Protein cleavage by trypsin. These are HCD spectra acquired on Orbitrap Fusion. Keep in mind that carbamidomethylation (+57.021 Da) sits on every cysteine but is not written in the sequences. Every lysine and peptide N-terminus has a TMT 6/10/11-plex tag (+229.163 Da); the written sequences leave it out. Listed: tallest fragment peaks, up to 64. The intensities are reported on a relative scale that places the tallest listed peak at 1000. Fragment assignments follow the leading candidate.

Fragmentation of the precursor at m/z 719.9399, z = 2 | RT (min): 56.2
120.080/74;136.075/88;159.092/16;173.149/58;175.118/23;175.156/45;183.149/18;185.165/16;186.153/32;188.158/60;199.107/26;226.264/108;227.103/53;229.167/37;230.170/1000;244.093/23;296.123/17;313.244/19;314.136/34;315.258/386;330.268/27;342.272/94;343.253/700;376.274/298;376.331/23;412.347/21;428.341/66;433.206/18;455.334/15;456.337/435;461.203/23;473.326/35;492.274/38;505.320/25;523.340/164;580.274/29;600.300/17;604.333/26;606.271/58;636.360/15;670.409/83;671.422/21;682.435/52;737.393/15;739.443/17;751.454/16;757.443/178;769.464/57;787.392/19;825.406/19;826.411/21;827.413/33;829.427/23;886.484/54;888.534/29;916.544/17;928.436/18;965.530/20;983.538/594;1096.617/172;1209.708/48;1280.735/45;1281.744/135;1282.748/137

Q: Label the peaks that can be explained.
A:
  376.274 y(1)+
  523.340 y(2)+
  670.409 y(3)+
  757.443 y(4)+
  886.484 y(5)+
  983.538 y(6)+
  492.274 y(6)++
  1096.617 y(7)+
  343.253 b(1)+
  456.337 b(2)+
  682.435 b(4)+
  769.464 b(5)+
  965.530 y(6)-H2O+
  751.454 b(5)-H2O+
  315.258 a(1)+
  428.341 a(2)+
  199.107 internal PE-CO
  227.103 internal PE
  296.123 internal PES-H2O
  314.136 internal PES
  461.203 internal PESF
  120.080 immonium F
  230.170 cleaved tag

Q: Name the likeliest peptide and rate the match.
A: ILPESFFK [very strong]

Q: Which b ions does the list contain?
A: b1, b2, b4 and b5.

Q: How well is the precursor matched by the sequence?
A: The calculated m/z comes out at 719.9391, for an error of +1.1 ppm.

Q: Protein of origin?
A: WW domain-containing transcription regulator protein 1 (WWTR1, Q9GZV5), residues 47 to 54.